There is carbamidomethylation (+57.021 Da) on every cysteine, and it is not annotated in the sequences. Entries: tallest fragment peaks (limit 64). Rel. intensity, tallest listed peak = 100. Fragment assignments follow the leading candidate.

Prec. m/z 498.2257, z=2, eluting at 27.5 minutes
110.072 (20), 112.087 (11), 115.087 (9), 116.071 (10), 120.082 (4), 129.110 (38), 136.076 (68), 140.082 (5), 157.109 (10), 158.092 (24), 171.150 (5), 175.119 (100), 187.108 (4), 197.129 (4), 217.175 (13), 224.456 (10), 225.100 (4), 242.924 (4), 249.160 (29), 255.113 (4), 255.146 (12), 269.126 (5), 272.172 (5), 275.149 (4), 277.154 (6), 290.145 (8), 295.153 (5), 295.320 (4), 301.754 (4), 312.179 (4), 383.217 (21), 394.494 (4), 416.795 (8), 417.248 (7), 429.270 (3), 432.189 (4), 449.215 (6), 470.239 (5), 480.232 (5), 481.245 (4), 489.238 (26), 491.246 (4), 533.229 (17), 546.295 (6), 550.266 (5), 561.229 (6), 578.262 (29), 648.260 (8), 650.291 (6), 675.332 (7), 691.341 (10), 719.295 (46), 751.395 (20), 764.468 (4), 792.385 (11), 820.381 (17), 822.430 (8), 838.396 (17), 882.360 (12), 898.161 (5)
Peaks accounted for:
175.119 → y1
290.145 → y2
533.229 → y4
648.260 → y5
719.295 → y6
882.360 → y7
277.154 → b2
157.109 → y1-18
158.092 → y1-17
249.160 → a2
112.087 → immonium R-17
136.076 → immonium Y
Putative peptide: LYADNEDR
Conf.: firm
Calculated monoisotopic mass: 994.4356 Da; Error: +1.3 ppm; Matched intensity: 44%; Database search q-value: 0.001; From protein: Vacuolar protein sorting-associated protein VTA1 homolog (VTA1, Q9NP79); Residues: 99-106; Taxon: Homo sapiens; Specificity: one end was not made by the enzyme; Order not shown by the fragments: N5-E6

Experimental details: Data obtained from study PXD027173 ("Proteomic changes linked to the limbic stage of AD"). Sampled organism(s): Homo sapiens. Postmortem brain regions affected in the limbic stage of Alzheimer's disease (Braak III-IV) were compared with control brains by global proteomics, acetylation stoichiometry and phosphoproteomics. The regions are total hippocampus, CA1, entorhinal cortex and perirhinal cortex. Only 7 runs are deposited here, all from Alzheimer's disease tissue, mostly phosphoproteome runs. Sample conditions: material: brain tissue, entorhinal cortex; clinical group: Alzheimer's disease (Braak stage III-IV); extract: NAS-d3 chemical acetylation, unenriched peptides (global proteome and acetylome). Proteolysis: trypsin. Mass spectrometer: Q Exactive HF. Fragmentation method: HCD.